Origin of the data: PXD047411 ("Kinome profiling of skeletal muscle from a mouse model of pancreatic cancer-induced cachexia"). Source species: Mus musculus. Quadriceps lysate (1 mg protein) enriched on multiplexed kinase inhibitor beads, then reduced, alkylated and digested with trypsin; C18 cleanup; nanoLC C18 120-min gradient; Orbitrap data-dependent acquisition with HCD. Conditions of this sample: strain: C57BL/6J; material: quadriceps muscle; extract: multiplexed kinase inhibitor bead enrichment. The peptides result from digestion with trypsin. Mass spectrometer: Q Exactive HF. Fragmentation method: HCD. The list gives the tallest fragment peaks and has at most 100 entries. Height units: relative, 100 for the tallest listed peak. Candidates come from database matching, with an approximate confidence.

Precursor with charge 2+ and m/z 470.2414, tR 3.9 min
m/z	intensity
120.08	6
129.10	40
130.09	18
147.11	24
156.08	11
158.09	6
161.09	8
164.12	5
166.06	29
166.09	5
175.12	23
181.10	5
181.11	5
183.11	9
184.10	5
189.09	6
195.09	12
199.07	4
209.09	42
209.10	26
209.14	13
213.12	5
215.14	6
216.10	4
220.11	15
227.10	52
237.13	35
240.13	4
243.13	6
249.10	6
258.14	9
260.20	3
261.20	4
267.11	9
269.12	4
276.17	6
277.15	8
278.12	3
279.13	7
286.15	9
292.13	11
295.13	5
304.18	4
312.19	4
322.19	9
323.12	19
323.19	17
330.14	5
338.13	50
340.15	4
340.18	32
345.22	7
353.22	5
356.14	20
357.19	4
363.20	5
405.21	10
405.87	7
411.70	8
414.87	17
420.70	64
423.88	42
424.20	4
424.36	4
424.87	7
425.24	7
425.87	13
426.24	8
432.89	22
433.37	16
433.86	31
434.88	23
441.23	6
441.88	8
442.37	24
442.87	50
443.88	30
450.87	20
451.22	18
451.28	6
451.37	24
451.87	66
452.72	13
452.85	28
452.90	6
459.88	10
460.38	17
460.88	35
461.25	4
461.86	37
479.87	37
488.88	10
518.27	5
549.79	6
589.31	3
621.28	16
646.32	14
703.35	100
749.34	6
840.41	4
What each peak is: 175.12 = y1 +R, 461.25 = y4 +SAQ, 518.27 = y5 +G, 589.31 = y6 +A, 646.32 = y7 +G, 703.35 = y8 +G, 840.41 = y9 +H, 420.70 = y9(2+), 237.13 = b2 +VH, 158.09 = y1-17, 286.15 = y2-17, 357.19 = y3-17, 411.70 = y9-18(2+), 209.14 = a2
Candidate sequences:
1) VHGGAGSAQR, 0.99
Precursor error: +0.0 ppm; Taxon: Mus musculus